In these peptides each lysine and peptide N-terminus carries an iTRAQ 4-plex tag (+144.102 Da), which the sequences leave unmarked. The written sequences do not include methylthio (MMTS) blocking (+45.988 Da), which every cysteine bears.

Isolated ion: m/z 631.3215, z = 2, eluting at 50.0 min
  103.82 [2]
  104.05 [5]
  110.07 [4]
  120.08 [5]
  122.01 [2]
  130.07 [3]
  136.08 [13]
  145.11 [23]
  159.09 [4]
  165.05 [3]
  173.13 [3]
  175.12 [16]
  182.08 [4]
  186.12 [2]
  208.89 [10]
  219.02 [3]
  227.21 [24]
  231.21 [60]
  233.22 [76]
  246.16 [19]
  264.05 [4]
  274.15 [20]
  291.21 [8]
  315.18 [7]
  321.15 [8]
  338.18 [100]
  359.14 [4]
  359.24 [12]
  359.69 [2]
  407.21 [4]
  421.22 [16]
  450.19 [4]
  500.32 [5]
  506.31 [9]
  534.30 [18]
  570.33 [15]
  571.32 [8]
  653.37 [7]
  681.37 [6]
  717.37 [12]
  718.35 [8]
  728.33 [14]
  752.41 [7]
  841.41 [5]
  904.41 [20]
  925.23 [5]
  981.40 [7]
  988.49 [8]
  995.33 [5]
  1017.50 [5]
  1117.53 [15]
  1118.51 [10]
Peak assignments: 175.12 is y1+ +R, 338.18 is y2+ +Y, 728.33 is y6+, 841.41 is y7+ +L, 988.49 is y8+ +F, 274.15 is b1+ +E, 421.22 is b2+ +F, 534.30 is b3+ +L, 681.37 is b4+ +F, 752.41 is b5+ +A, 321.15 is y2-NH3+, 246.16 is a1+, 506.31 is a3+, 653.37 is a4+, 120.08 is imm. F, 136.08 is imm. Y, 145.11 is cleaved tag
ID: EFLFAGN[Deamidated]YR (confidence 99%)
PTMs: deamidation on N7; Elemental formula: C57[13C]3H84N13[15N]O16; Error: +1.9 ppm; Explained intensity: 45%; Backbone bonds with an ion: 7 of 8; Neutral mass: 1260.628 Da; Residues whose order the peaks leave open: G6-N7

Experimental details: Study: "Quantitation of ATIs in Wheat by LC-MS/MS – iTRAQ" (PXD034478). Organisms in this study: Triticum aestivum and Triticum turgidum subsp. durum. The sample: material: wholemeal flour (grain); extract: total extractable protein (50% 1-propanol, Tris-HCl, DTT), tryptic peptides; itraq mix: control cultivar (114, 116) and ATI-silenced line (115, 117). The sample was digested using trypsin. Spectra from Q Exactive HF.